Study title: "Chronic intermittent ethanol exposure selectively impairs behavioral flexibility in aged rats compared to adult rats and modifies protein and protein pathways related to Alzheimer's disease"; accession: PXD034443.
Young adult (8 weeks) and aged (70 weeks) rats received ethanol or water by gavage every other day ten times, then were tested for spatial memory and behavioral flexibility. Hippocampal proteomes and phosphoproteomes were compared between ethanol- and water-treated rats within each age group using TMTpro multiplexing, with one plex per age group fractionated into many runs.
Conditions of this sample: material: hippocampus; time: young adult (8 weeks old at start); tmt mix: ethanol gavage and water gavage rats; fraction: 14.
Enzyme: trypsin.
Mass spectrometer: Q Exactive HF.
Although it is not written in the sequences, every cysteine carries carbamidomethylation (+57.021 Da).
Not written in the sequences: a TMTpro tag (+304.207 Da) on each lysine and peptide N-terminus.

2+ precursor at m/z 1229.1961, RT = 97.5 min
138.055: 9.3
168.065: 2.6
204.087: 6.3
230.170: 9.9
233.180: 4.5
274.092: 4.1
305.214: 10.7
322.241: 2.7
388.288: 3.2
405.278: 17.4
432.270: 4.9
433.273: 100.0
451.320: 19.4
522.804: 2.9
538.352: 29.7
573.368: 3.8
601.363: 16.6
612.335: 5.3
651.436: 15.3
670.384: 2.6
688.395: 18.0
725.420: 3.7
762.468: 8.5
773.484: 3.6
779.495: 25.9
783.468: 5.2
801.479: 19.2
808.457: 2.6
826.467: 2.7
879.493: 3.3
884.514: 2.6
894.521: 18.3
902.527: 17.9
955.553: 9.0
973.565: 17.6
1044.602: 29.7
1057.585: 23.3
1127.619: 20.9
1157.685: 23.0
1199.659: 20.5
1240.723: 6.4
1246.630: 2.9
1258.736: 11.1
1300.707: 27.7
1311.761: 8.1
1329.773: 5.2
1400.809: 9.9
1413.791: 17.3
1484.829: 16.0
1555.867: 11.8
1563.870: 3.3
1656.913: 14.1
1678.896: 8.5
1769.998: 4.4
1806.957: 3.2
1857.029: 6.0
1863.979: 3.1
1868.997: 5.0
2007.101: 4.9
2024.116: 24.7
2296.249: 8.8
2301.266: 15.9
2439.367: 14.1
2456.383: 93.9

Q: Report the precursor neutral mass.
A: Take the m/z, subtract 1.00728, multiply what remains by 2, and you get 2456.378 Da.

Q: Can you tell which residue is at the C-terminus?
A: Lysine, symbol K.

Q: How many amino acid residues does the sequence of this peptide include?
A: 18 residues in total.

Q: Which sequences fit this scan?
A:
1) QPASLTAALTAAYDQLSK - 99%

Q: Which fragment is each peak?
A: 305.21 intact tag, 405.28 a1, 433.27 b1, 451.32 y1, 538.35 y2, 573.37 a3, 601.36 b3, 651.44 y3, 670.38 b4-H2O, 688.40 b4, 762.47 y4-NH3, 773.48 a5, 779.50 y4, 783.47 b5-H2O, 801.48 b5, 884.51 b6-H2O, 894.52 y5, 902.53 b6, 955.55 b7-H2O, 973.57 b7, 1044.60 b8, 1057.59 y6, 1157.69 b9, 1199.66 y8, 1240.72 b10-H2O, 1258.74 b10, 1300.71 y9, 1311.76 b11-H2O, 1329.77 b11, 1400.81 b12, 1413.79 y10, 1484.83 y11, 1555.87 y12, 1563.87 b13, 1656.91 y13, 1678.90 b14, 1770.00 y14, 1806.96 b15, 1857.03 y15

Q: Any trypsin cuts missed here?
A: None were missed.

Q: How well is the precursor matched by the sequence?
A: The expected m/z is 1229.1959, making the error +0.2 ppm.

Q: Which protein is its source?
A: Microtubule-associated protein (Map4, A0A8I5ZRQ1), residues 7 to 24.

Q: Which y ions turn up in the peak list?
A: y1, y2, y3, y4, y5, y6, y8, y9, y10, y11, y12, y13, y14 and y15.